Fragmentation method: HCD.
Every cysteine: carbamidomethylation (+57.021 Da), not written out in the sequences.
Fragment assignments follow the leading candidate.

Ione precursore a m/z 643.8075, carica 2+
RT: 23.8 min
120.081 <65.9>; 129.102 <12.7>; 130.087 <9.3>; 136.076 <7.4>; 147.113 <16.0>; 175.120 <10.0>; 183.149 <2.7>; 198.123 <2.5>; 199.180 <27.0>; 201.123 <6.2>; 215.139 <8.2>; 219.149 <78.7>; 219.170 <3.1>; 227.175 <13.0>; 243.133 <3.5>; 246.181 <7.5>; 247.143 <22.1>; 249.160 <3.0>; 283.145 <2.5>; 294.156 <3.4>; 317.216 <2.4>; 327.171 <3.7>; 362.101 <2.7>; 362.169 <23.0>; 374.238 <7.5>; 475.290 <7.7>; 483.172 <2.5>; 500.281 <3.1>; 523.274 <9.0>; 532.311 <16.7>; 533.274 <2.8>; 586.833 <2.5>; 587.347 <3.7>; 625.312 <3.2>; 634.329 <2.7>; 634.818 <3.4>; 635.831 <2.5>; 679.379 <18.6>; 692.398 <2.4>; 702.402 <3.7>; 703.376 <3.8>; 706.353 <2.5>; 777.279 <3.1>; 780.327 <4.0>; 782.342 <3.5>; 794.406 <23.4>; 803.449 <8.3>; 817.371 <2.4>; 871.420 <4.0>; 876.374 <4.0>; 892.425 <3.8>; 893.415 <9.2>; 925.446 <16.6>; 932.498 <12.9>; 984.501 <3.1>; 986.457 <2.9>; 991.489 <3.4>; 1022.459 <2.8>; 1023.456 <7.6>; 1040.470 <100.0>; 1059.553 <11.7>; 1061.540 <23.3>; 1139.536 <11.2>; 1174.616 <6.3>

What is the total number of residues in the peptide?
12 residues long.

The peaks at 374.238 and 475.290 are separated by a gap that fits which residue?
Subtraction gives 101.052, which matches the residue mass of threonine (T) (101.048).

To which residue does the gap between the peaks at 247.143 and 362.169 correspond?
It works out to 115.026, which fits aspartate (D) (residue mass 115.027).

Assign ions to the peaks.
y1 +K = 147.113; y2 +V = 246.181; y3 +A = 317.216; y4 +G = 374.238; y5 +T = 475.290; y6 +G = 532.311; y7 +F = 679.379; y8 +D = 794.406; y9 +M = 925.446; y10 +D = 1040.470; y11 +V = 1139.536; b2 +FV = 247.143; b3 +D = 362.169; y1-H2O = 129.102; y1-NH3 = 130.087; y10-H2O = 1022.459; y10-NH3 = 1023.456; a2 = 219.149; internal DMD = 362.101; F immonium = 120.081

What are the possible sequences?
FVDMDFGTGAVK (prob. 99%)

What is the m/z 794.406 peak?
What appears at m/z 794.406 is y8, namely the last 8 residues (DFGTGAVK), charge 1+.

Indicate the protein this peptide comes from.
Valine--tRNA ligase (VARS1, P26640), residues 580 to 591.

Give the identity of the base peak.
m/z 1040.470 is identified as y10, representing the last 10 residues (DMDFGTGAVK), charge 1+.

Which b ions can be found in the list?
b2 and b3.